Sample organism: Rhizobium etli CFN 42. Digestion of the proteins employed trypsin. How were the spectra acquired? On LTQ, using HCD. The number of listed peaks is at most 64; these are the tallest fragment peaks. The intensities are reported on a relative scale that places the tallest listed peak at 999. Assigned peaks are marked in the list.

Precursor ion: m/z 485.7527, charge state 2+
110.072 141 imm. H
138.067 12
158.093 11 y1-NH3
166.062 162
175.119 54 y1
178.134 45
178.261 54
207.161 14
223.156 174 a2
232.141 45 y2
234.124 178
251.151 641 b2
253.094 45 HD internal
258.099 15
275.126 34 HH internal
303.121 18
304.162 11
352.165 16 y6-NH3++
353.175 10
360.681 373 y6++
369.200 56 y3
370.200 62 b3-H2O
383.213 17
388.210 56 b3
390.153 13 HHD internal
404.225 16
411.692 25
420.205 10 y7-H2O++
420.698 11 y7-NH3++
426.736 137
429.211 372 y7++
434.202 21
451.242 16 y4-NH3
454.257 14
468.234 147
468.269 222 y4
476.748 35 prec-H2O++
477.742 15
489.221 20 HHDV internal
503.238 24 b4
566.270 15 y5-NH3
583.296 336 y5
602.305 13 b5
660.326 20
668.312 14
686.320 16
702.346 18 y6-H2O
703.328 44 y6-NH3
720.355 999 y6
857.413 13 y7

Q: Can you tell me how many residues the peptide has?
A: Length: 8 residues.

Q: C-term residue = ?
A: Arginine, written R.

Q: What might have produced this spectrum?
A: LHHDVHGR
Probability correct: 99%